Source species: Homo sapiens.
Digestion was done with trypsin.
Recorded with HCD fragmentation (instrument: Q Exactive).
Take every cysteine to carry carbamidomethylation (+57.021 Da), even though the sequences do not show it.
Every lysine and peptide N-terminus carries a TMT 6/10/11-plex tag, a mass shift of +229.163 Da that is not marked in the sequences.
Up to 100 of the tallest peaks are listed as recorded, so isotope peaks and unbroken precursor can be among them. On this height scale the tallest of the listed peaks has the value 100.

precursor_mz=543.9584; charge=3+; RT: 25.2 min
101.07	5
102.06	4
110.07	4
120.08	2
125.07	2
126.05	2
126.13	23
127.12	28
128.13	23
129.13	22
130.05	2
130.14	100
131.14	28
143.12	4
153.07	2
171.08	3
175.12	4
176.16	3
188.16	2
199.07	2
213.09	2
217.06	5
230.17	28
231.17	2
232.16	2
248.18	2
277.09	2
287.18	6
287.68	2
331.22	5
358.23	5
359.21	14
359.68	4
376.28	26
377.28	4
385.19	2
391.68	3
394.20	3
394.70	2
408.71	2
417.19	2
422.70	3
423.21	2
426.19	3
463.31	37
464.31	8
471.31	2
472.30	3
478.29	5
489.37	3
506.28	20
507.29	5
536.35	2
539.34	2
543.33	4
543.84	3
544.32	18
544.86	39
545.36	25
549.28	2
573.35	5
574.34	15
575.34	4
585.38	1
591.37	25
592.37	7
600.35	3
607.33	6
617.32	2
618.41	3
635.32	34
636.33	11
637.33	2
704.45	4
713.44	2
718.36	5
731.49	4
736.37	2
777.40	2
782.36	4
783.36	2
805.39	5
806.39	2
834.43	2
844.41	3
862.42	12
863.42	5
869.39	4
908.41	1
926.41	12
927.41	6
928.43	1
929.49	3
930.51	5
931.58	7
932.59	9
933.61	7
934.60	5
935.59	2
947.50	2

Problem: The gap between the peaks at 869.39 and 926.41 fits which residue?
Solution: Difference 57.02, in line with glycine (G) (residue mass 57.02).

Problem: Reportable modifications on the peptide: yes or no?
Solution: Yes, the peptide has oxidation on M4.

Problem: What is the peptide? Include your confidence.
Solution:
#1 EFEM[Oxidation]SGLQSK (99%)

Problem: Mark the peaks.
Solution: reporter at 130.14 | y2 at 463.31 | b3 at 635.32 | intact tag at 230.17 | reporter at 127.12 | reporter at 131.14 | y1 at 376.28 | y3 at 591.37 | reporter at 128.13 | reporter at 126.13 | reporter at 129.13 | b2 at 506.28 | y3-NH3 at 574.34 | b1 at 359.21 | b6-CH4SO at 862.42 | b6 at 926.41 | b3 isotope at 636.33 | y2 isotope at 464.31 | y3 isotope at 592.37 | a3 at 607.33 | y3-H2O++ at 287.18 | b6 isotope at 927.41 | b6-CH4SO isotope at 863.42 | imm Q at 101.07 | y3-H2O at 573.35 | a1 at 331.22 | b2 isotope at 507.29 | a2 at 478.29 | b5-CH4SO at 805.39 | b4-CH4SO at 718.36 | b4 at 782.36 | y3-NH3 isotope at 575.34 | y1 isotope at 377.28 | b5 at 869.39 | y4 at 704.45 | imm E at 102.06 | b3-H2O at 617.32 | b3 2nd isotope at 637.33 | internal EM[Oxidation] at 277.09 | imm F at 120.08 | b4 isotope at 783.36 | intact tag isotope at 231.17 | b5-CH4SO isotope at 806.39 | y2++ at 232.16 | y3-H2O++ isotope at 287.68 | b6-H2O at 908.41

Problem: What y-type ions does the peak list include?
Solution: y1, y2, y3 and y4.

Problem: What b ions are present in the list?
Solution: b1, b2, b3, b4, b5 and b6.

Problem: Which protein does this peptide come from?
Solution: Myosin-1 (MYH1, P12882), residues 1088 to 1097.

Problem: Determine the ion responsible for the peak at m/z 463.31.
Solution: What appears at m/z 463.31 is y2, namely the last 2 residues (SK), charge 1+.